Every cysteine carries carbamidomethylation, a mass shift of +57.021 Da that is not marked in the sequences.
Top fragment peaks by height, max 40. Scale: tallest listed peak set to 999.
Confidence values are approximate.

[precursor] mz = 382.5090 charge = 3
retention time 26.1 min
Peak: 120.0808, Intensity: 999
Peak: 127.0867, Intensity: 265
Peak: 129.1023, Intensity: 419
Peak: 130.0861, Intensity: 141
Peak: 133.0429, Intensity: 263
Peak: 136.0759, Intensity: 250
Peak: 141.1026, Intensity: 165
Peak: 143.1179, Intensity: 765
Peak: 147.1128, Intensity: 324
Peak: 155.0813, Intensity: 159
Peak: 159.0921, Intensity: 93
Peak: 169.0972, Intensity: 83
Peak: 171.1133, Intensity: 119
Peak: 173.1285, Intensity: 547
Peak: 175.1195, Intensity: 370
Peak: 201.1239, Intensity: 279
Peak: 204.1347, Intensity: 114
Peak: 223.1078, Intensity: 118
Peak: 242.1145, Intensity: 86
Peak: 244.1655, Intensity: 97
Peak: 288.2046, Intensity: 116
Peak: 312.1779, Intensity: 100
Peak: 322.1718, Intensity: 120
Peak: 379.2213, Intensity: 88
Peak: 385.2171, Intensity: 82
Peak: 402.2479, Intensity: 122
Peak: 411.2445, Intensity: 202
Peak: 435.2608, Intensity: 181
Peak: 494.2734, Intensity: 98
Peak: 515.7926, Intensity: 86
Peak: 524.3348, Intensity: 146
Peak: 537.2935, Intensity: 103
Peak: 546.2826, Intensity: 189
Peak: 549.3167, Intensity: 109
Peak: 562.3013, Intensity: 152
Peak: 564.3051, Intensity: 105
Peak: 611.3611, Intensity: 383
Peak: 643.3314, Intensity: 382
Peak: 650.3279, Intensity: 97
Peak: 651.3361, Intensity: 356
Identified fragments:
m/z 175.1195: y1
m/z 312.1779: y2
m/z 546.2826: y4
m/z 643.3314: y5
m/z 322.1718: y5^2+
m/z 171.1133: b2
m/z 143.1179: a2
m/z 120.0808: immonium F
m/z 133.0429: immonium C(cam)
Candidate sequences:
#1 GIGDCPFSHR | 0.98
PTMs: only the fixed ones
Error: -2.8 ppm
Share of listed intensity explained: 37%
Backbone bonds with an ion: 5 of 9
Precursor neutral mass: 1144.505 Da
Residues the ladder does not order: G1-I2, G3-C5, F7-S8

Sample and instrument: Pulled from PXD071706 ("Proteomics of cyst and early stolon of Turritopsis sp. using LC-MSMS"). Experimental condition: organism: Turritopsis sp; material: early stolon; treatment: mechanical injury. The protease used was trypsin. For these measurements the instrument was LTQ Orbitrap and fragmentation was done by HCD.